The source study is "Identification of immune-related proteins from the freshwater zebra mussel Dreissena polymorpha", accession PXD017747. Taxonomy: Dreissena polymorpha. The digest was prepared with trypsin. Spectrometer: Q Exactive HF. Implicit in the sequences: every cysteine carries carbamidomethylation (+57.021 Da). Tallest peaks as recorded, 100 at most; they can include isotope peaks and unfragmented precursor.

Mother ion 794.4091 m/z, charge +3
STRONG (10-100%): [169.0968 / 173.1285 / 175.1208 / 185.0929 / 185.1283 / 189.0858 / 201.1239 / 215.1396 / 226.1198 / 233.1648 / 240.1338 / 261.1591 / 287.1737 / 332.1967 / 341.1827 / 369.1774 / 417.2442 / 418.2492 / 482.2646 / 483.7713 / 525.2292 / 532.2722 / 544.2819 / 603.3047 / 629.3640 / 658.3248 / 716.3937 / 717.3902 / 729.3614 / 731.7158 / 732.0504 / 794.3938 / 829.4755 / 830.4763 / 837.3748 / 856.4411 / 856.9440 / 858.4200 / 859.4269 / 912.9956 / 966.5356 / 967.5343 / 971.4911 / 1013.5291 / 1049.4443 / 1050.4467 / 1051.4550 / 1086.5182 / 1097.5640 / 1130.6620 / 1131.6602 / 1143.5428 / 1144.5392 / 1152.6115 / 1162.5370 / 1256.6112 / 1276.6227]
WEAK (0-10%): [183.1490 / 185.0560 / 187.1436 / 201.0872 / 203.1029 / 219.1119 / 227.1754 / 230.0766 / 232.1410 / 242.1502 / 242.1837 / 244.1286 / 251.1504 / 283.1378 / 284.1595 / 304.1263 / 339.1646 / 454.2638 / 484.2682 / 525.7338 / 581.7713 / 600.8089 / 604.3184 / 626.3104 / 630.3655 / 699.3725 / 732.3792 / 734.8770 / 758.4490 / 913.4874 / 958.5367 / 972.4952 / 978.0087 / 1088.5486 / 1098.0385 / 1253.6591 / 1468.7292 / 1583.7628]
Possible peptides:
  STPAAELKDNTTWHLIADIER: 0.99
Elemental formula: C104H165N29O35
Matched intensity: 42%
Bonds covered: 14 of 20
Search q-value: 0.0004
Protein: Proline iminopeptidase (DPMN_057837, A0A9D4HFD0)
Position in protein: 104-124
Protein's organism: Dreissena polymorpha
Observed mass: 2380.205 Da
Order taken from the database: S1-T2, P3-E6, N10-T11, I19-E20
Ions assigned:
175.1208: y_1
189.0858: b_2
240.1338: int(PAA)
339.1646: b_4-H2O
341.1827: int(TPAA)
369.1774: int(PAAE)
417.2442: y_3
418.2492: y_3 M+1
483.7713: y_8^2+
484.2682: y_8^2+ M+1
532.2722: y_4
603.3047: y_5
699.3725: y_6-NH3
716.3937: y_6
731.7158: y_19^3+
732.0504: y_19^3+ M+1
732.3792: y_19^3+ M+2
734.8770: y_12^2+
829.4755: y_7
830.4763: y_7 M+1
856.4411: y_14^2+
856.9440: y_14^2+ M+1
912.9956: y_15^2+
966.5356: y_8
967.5343: y_8 M+1
1088.5486: y_19-NH3^2+
1152.6115: y_9
1253.6591: y_10
1468.7292: y_12
1583.7628: y_13